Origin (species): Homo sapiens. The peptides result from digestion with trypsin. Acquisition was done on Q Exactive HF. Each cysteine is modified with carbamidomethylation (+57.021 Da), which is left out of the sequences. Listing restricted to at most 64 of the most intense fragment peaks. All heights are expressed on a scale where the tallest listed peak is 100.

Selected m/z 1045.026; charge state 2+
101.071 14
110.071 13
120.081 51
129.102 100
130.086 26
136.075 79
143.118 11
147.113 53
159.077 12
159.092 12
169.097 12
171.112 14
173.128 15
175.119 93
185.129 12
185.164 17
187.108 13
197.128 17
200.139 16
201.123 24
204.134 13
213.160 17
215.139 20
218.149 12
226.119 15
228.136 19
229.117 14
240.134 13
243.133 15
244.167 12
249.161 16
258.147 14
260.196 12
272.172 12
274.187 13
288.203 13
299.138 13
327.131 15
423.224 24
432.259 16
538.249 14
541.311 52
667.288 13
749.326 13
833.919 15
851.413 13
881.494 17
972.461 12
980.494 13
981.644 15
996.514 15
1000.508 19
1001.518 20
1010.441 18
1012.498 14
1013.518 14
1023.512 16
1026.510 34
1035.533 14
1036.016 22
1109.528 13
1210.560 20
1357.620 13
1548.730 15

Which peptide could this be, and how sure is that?
LVGRDPKN[Deamidated]N[Deamidated]LEALEDFEK
Estimated probability: 0.98

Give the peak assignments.
m/z 120.081: imm. F
m/z 129.102: y1-H2O
m/z 130.086: y1-NH3
m/z 147.113: y1
m/z 185.164: a2
m/z 213.160: b2
m/z 258.147: y2-H2O
m/z 423.224: y3
m/z 538.249: y4
m/z 541.311: b5
m/z 667.288: y5
m/z 833.919: b15++
m/z 851.413: y7
m/z 881.494: b8
m/z 996.514: b9
m/z 1036.016: p-H2O++
m/z 1548.730: y13

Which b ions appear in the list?
b2, b5, b8, b9 and b15.

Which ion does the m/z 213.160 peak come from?
What appears at m/z 213.160 is b2, namely the first 2 residues (LV), charge 1+.

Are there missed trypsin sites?
2 altogether: after R4 and K7.